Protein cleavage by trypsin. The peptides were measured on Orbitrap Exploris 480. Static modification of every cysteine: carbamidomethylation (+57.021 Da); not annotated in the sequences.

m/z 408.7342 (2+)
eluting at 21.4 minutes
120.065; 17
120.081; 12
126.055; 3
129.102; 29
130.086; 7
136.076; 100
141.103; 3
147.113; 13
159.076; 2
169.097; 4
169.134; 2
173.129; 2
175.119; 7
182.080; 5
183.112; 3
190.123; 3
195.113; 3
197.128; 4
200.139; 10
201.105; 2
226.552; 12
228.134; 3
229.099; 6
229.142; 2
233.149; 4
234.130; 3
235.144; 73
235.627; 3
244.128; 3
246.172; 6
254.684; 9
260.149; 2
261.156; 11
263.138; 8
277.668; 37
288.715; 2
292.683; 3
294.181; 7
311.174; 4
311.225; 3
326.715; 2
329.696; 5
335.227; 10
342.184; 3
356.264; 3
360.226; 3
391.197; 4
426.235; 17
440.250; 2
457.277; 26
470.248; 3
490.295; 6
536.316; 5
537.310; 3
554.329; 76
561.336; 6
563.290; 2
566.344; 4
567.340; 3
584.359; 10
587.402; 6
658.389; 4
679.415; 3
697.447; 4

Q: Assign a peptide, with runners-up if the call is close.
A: YVPPVNK
Probability: 99%
Alternatives: none found

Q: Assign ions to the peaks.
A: 136.076 = imm(Y) | 554.329 = y5 | 235.144 = a2 | 277.668 = y5(2+) | 129.102 = y1-H2O | 457.277 = y4 | 147.113 = y1 | 261.156 = y2 | 263.138 = b2 | 130.086 = y1-NH3 | 294.181 = internal-VPP | 197.128 = internal-VP | 342.184 = b3-H2O | 360.226 = y3 | 244.128 = y2-NH3 | 195.113 = internal-PP | 169.134 = internal-VP-CO | 440.250 = y4-NH3 | 229.142 = y4(2+)

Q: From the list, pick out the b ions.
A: b2.